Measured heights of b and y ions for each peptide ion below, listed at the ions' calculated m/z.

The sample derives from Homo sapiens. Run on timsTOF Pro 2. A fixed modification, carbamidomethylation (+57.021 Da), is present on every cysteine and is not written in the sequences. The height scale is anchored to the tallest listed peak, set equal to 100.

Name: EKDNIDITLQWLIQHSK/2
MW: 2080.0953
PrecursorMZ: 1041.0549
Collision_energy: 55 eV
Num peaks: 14
258.14 39 b2
371.20 79 y3
373.17 66 b3
487.21 55 b4
499.26 50 y4
600.30 100 b5
612.35 33 y5
715.33 35 b6
725.43 53 y6
828.41 79 b7
1039.57 35 y8
1042.54 68 b9
1253.70 44 y10
1366.78 43 y11

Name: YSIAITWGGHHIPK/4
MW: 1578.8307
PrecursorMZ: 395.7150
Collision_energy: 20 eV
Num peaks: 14
251.10 34 b2
357.25 32 y3
364.19 29 b3
373.21 37 y7++
435.22 34 b4
466.25 100 y8++
494.31 31 y4
516.77 38 y9++
548.31 42 b5
608.83 52 y11++
631.37 24 y5
649.36 31 b6
745.41 80 y7
1032.54 12 y9

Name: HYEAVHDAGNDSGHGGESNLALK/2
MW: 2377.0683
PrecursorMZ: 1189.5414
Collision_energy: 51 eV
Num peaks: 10
430.17 27 b3
501.21 45 b4
558.36 41 y5
600.28 57 b5
645.39 66 y6
737.34 100 b6
852.36 70 b7
980.42 89 b9
1082.56 91 y11
1209.49 49 b11

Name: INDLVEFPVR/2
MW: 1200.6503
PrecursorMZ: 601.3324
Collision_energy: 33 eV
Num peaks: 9
343.16 24 b3
371.24 100 y3
456.25 39 b4
518.31 79 y4
647.35 98 y5
746.42 53 y6
859.50 21 y7
974.53 40 y8
1088.57 55 y9

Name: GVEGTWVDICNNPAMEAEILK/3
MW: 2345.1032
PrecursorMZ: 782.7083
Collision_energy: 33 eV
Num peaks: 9
286.14 69 b3
444.21 63 b5
501.27 100 y9++
502.32 43 y4
630.29 95 b6
729.36 88 b7
833.44 61 y7
844.38 63 b8
1001.53 45 y9

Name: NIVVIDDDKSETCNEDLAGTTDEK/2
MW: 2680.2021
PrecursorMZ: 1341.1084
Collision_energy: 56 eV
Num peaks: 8
391.18 45 y3
593.28 100 y5
650.30 34 y6
654.38 48 b6
721.34 28 y7
834.42 42 y8
949.45 20 y9
1352.56 16 y12

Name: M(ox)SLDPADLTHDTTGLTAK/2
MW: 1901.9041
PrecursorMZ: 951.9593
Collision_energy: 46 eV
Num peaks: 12
348.16 64 b3
463.19 69 b4
489.30 86 y5
691.40 80 y7
746.30 90 b7
806.43 99 y8
859.39 43 b8
943.48 62 y9
1044.53 53 y10
1097.49 100 b10
1440.73 80 y14
1685.77 37 b16

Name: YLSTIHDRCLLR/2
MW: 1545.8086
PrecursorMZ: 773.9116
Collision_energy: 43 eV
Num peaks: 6
465.23 73 b4
561.32 100 y4
578.32 59 b5
969.50 19 y7
1082.59 32 y8
1183.64 54 y9